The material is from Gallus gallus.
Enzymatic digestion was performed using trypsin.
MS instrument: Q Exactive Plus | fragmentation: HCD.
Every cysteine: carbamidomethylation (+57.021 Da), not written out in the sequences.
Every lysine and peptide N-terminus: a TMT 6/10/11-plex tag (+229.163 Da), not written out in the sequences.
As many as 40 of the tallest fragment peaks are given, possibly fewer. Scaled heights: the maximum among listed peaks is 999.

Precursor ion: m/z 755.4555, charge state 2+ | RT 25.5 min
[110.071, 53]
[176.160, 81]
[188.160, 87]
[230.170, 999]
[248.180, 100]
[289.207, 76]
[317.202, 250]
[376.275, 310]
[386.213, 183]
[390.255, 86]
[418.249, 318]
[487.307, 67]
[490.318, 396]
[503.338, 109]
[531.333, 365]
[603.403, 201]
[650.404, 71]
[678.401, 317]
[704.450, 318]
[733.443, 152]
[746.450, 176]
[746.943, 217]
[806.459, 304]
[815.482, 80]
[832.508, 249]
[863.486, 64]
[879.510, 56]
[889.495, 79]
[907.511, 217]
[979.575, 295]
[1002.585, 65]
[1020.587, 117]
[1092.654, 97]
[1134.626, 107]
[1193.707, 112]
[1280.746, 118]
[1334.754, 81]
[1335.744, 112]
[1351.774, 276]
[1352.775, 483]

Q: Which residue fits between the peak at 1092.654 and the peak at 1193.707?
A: The residue matching the gap of 101.053 is threonine (T), residue mass 101.048.

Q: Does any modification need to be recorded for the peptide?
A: Negative.

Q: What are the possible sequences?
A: STLFQTINK (almost certain)

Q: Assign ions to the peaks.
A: 376.275 [y1], 490.318 [y2], 603.403 [y3], 704.450 [y4], 832.508 [y5], 979.575 [y6], 1092.654 [y7], 1193.707 [y8], 317.202 [b1], 418.249 [b2], 531.333 [b3], 678.401 [b4], 806.459 [b5], 907.511 [b6], 1020.587 [b7], 1134.626 [b8], 815.482 [y5-17], 889.495 [b6-18], 1002.585 [b7-18], 289.207 [a1], 390.255 [a2], 503.338 [a3], 650.404 [a4], 879.510 [a6], 746.450 [precursor-18^2], 746.943 [precursor-17^2], 230.170 [cleaved tag]

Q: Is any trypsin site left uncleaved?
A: None were missed.